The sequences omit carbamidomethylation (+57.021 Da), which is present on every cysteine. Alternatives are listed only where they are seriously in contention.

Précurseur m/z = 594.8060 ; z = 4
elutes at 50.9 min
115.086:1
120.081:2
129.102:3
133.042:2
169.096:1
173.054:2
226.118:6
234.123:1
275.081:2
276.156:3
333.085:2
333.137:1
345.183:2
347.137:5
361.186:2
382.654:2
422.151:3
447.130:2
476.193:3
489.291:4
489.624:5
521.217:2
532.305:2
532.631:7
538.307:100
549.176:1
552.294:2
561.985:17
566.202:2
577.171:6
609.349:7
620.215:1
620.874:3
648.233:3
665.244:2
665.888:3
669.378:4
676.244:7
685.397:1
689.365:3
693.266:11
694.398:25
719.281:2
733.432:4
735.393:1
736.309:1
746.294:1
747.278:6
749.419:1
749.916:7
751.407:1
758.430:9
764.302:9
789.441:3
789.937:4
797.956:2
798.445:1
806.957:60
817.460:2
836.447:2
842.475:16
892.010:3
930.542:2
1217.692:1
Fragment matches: y(2) 276.156 | y(5) 689.365 | y(5)(2+) 345.183 | y(6) 817.460 | y(7) 930.542 | y(10) 1217.692 | y(10)(2+) 609.349 | y(11)(2+) 665.888 | y(12)(2+) 694.398 | y(13)(2+) 758.430 | y(14)(2+) 806.957 | y(14)(3+) 538.307 | y(15)(2+) 842.475 | y(15)(3+) 561.985 | y(16)(2+) 892.010 | y(19)(3+) 735.393 | b(2) 173.054 | b(3) 333.085 | b(4) 447.130 | b(6) 693.266 | b(7) 764.302 | y(12)-H2O(2+) 685.397 | y(13)-H2O(2+) 749.419 | y(13)-NH3(2+) 749.916 | y(14)-H2O(2+) 797.956 | y(14)-NH3(2+) 798.445 | b(5)-NH3 577.171 | b(6)-NH3 676.244 | b(7)-H2O 746.294 | b(7)-NH3 747.278 | a(7) 736.309 | internal-AP 169.096 | internal-PQ 226.118 | internal-CN 275.081 | internal-NFV 361.186 | internal-CNF 422.151 | internal-CNFV 521.217 | Imm-F 120.081 | Imm-C(cam) 133.042
Possible identities:
* GDCNFVAPQGISSIIKHYLKE	very high, 99%
Modifications: only the fixed ones
Chemical formula: C106H166N28O32S
Monoisotopic mass: 2375.1944 Da
Explained intensity: 83%
Backbone bonds with an ion: 14 of 20
Neutral mass: 2375.195 Da
Residues the ladder does not order: G1-D2, S12-I14, H17-L19, K20-E21

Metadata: Sample conditions: run type: standard. How were the ions fragmented? By HCD. The peptides are synthetic standards.